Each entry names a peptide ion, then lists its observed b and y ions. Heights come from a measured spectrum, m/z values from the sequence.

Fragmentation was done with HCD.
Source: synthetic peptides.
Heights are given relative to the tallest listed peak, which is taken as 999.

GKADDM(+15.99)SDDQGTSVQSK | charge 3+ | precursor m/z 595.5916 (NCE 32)
147.1128   74 "y1"
186.1237   280 "b2"
231.1396   7 "y4++"
234.1448   350 "y2"
257.1608   52 "b3"
274.6556   17 "y5++"
317.6287   74 "b6++"
325.1794   38 "y6++"
361.1447   28 "b7++"
362.2034   321 "y3"
372.1878   171 "b4"
417.7194   18 "y8++"
418.6582   71 "b8++"
461.2718   265 "y4"
476.1717   178 "b9++"
487.2147   241 "b5"
540.2009   47 "b10++"
548.3038   640 "y5"
568.7117   57 "b11++"
619.2355   8 "b12++"
634.2501   171 "b6"
649.3515   342 "y6"
662.7515   6 "b13++"
706.3730   999 "y7"
721.2821   100 "b7"
834.4316   63 "y8"
836.3091   253 "b8"
949.4585   58 "y9"
951.3360   237 "b9"
1064.4855   15 "y10"
1079.3947   33 "b10"
1136.4160   26 "b11"
1151.5175   8 "y11"

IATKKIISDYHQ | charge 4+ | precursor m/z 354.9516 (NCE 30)
147.0764   703 "y1"
185.1284   227 "b2"
271.6867   66 "b5++"
284.1353   999 "y2"
411.5593   96 "y10+++"
447.1987   811 "y3"
542.3661   263 "b5"
562.2256   320 "y4"
649.2576   548 "y5"
655.4501   146 "b6"
762.3417   139 "y6"
875.4258   143 "y7"

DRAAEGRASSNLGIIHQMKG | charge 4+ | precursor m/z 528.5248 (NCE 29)
204.1343   98 "y2"
300.6497   173 "y5++"
335.1747   45 "y3"
357.1918   206 "y6++"
372.5111   18 "b11+++"
378.6910   14 "b7++"
410.2058   31 "b12+++"
413.7338   56 "y7++"
414.2096   23 "b4"
429.2130   77 "b13+++"
442.2446   71 "y8++"
457.7256   15 "b9++"
463.2333   103 "y4"
498.7866   16 "y9++"
501.2416   95 "b10++"
504.6024   24 "b15+++"
504.6086   24 "y14+++"
523.6157   218 "y15+++"
543.2521   135 "b5"
550.2886   128 "b16+++"
558.2631   941 "b11++"
590.3090   24 "y17+++"
592.9749   357 "b17+++"
599.3240   20 "y11++"
600.2922   376 "y5"
613.9880   24 "y18+++"
614.8051   101 "b12++"
636.6550   151 "b18+++"
642.8401   35 "y12++"
643.3158   999 "b13++"
678.3586   43 "y13++"
679.3533   32 "b19+++"
699.8578   634 "b14++"
713.3763   235 "y6"
756.3999   226 "b15++"
756.4092   226 "y14++"
824.9293   41 "b16++"
826.4604   54 "y7"
883.4818   98 "y8"

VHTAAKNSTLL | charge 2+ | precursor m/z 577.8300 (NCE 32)
132.1019   43 "y1"
237.1346   999 "b2"
245.1860   122 "y2"
338.1823   168 "b3"
346.2336   11 "y3"
361.7008   8 "b7++"
405.2169   20 "b8++"
455.7407   48 "b9++"
480.2565   91 "b5"
512.2827   122 "b10++"
528.2958   252 "y10++"
608.3515   33 "b6"
675.4036   76 "y6"
722.3944   28 "b7"
746.4407   91 "y7"
809.4265   35 "b8"
817.4778   171 "y8"
910.4741   55 "b9"
918.5255   428 "y9"
1023.5582   17 "b10"